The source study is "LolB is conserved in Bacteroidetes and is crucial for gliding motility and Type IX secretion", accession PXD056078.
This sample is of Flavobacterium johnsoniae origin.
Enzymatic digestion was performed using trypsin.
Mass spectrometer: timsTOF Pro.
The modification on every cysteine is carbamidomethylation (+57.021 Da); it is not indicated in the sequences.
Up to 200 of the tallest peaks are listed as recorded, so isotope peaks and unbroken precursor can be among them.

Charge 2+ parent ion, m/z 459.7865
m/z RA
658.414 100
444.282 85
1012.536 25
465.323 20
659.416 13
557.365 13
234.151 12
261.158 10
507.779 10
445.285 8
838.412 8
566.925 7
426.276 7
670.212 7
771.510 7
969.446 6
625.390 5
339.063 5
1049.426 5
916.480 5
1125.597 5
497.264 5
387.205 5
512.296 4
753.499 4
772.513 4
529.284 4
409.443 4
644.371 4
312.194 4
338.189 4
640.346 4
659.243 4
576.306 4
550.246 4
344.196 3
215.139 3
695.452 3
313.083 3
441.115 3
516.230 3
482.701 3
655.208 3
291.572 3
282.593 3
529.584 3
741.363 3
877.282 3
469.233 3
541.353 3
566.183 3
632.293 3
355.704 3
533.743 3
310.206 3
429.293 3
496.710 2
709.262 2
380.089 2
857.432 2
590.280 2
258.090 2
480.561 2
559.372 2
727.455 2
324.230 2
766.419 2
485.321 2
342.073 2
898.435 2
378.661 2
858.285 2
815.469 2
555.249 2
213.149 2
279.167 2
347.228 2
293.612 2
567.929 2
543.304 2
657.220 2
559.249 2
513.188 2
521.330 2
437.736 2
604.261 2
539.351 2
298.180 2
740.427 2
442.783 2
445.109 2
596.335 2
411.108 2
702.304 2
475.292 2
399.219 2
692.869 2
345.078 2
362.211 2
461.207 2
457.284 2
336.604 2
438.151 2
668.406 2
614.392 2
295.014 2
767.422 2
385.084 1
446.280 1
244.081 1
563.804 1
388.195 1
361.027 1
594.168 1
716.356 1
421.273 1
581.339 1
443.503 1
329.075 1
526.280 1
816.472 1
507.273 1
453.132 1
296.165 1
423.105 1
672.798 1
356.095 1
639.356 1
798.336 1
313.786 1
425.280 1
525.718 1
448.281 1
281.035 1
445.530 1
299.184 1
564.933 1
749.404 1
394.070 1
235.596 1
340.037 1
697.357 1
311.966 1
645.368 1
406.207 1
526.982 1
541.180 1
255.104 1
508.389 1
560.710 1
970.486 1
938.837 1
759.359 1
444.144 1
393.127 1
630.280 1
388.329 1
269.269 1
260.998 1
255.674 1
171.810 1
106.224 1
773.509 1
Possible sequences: {"FITLPISK": "near certain, 99%"}
Elemental formula: C45H75N9O11
Bond coverage: 5 of 7
Annotated peaks: 215.139 [internal IT], 261.158 [b2], 312.194 [internal TLP], 324.230 [internal LPI], 344.196 [b3-H2O], 347.228 [y3], 362.211 [b3], 426.276 [y4-H2O], 444.282 [y4], 445.285 [y4 M+1], 457.284 [b4-H2O], 475.292 [b4], 539.351 [y5-H2O], 557.365 [y5], 658.414 [y6], 659.416 [y6 M+1], 753.499 [y7-H2O], 771.510 [y7], 772.513 [y7 M+1]